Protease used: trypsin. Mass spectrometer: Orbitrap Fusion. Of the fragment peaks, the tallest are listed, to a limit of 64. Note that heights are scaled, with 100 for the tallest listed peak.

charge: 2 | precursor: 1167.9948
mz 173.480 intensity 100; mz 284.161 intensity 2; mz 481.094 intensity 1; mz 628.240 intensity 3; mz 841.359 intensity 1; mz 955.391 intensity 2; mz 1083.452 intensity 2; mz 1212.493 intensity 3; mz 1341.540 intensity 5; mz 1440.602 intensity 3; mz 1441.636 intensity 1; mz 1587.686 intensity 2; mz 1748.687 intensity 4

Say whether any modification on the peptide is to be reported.
Yes, it bears carboxymethylation on C7 and carboxymethylation on C17.

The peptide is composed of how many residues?
19 residues.

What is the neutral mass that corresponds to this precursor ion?
The m/z less the proton mass (1.00728), all multiplied by 2, is 2333.975 Da.

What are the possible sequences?
TSLADVC[+58.0055]FVEEQNNVYC[+58.0055]ER [99%]

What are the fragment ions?
628.240	y_4+
841.359	y_6+
955.391	y_7+
1083.452	y_8+
1212.493	y_9+
1341.540	y_10+
1440.602	y_11+
1587.686	y_12+
1748.687	y_13+
284.161	b_3-H2O+

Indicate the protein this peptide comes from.
LIM domain binding 3 (LDB3, A0A8D1NJ73), residues 638 to 656 (not unique: other genes encoding it, 5).